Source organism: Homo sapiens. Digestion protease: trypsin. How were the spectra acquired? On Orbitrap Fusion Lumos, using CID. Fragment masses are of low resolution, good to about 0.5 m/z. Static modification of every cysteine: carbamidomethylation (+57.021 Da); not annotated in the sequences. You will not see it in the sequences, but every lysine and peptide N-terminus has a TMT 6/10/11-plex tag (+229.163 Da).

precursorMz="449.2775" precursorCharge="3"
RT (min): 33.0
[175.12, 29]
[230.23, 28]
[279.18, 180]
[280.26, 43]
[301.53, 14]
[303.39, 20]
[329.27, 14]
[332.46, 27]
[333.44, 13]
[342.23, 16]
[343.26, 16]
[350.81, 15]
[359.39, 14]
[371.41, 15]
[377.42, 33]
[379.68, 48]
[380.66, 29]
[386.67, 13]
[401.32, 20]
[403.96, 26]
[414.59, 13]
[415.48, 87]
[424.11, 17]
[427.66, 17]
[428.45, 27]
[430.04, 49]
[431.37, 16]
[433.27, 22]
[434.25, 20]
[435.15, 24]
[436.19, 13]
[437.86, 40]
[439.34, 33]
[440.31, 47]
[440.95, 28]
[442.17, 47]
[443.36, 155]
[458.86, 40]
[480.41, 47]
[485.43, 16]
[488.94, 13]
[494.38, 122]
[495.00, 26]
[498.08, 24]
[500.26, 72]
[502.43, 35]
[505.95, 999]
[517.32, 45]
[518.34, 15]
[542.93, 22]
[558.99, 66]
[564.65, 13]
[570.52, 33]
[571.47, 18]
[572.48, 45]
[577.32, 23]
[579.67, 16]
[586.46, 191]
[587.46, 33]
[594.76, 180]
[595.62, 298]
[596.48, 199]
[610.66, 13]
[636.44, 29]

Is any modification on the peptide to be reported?
No modification to report.

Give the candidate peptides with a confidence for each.
#1 LKESAPSR - 99%

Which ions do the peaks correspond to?
175.12 is y1; 415.48 is b3²⁺; 443.36 is p-H2O³⁺; 494.38 is b5²⁺; 502.43 is y7²⁺; 517.32 is y5; 518.34 is y5 13C; 586.46 is b7²⁺

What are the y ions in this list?
y1, y5 and y7.

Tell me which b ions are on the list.
b3, b5 and b7.

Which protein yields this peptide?
Retinol dehydrogenase 11 (RDH11, Q8TC12), residues 164 to 171.